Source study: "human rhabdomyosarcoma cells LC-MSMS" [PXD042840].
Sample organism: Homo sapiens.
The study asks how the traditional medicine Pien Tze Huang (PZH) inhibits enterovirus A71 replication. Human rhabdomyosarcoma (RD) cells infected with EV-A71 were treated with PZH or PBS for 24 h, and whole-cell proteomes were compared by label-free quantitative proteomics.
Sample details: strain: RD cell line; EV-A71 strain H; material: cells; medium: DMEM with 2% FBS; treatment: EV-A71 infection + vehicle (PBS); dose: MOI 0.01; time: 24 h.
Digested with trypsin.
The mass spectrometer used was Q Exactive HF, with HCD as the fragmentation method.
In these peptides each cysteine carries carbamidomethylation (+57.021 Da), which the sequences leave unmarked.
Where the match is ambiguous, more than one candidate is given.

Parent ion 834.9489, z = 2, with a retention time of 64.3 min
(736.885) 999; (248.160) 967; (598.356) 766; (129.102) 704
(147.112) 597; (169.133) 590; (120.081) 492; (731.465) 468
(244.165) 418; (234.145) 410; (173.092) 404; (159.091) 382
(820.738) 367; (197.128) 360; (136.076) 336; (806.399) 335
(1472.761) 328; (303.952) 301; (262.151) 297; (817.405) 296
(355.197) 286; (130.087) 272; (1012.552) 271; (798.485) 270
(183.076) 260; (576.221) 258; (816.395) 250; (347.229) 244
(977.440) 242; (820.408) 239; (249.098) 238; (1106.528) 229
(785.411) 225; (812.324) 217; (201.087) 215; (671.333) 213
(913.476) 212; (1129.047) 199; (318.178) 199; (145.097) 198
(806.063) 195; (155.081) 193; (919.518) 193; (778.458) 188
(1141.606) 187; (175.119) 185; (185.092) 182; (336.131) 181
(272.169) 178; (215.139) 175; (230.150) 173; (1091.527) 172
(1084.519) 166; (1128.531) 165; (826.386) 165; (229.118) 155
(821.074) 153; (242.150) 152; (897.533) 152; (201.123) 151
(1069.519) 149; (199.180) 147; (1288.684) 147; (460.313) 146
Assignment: PVPSFEDVSIPEKPK [98%]
Formula: C77H121N17O24
Monoisotopic mass: 1667.8770 Da
Matched intensity: 34%
Protein: Large ribosomal subunit protein uL16m (MRPL16, Q9NX20)
Organism: Homo sapiens
Measured neutral mass: 1667.883 Da
Labelled peaks:
(736.885) 999 <y_13^2>; (248.160) 967 <?>; (598.356) 766 <y_5>; (129.102) 704 <y_1-H2O>
(147.112) 597 <y_1>; (169.133) 590 <a_2>; (120.081) 492 <Imm-F>; (731.465) 468 <?>
(244.165) 418 <y_2>; (234.145) 410 <?>; (173.092) 404 <?>; (159.091) 382 <?>
(820.738) 367 <?>; (197.128) 360 <b_2>; (136.076) 336 <?>; (806.399) 335 <?>
(1472.761) 328 <y_13>; (303.952) 301 <?>; (262.151) 297 <?>; (817.405) 296 <?>
(355.197) 286 <int. PEK>; (130.087) 272 <y_1-NH3>; (1012.552) 271 <?>; (798.485) 270 <?>
(183.076) 260 <?>; (576.221) 258 <?>; (816.395) 250 <?>; (347.229) 244 <?>
(977.440) 242 <?>; (820.408) 239 <?>; (249.098) 238 <?>; (1106.528) 229 <?>
(785.411) 225 <?>; (812.324) 217 <?>; (201.087) 215 <?>; (671.333) 213 <?>
(913.476) 212 <?>; (1129.047) 199 <?>; (318.178) 199 <?>; (145.097) 198 <?>
(806.063) 195 <?>; (155.081) 193 <?>; (919.518) 193 <?>; (778.458) 188 <?>
(1141.606) 187 <y_10>; (175.119) 185 <?>; (185.092) 182 <?>; (336.131) 181 <?>
(272.169) 178 <?>; (215.139) 175 <?>; (230.150) 173 <?>; (1091.527) 172 <?>
(1084.519) 166 <?>; (1128.531) 165 <?>; (826.386) 165 <?>; (229.118) 155 <?>
(821.074) 153 <?>; (242.150) 152 <?>; (897.533) 152 <y_8>; (201.123) 151 <?>
(1069.519) 149 <?>; (199.180) 147 <?>; (1288.684) 147 <y_11>; (460.313) 146 <?>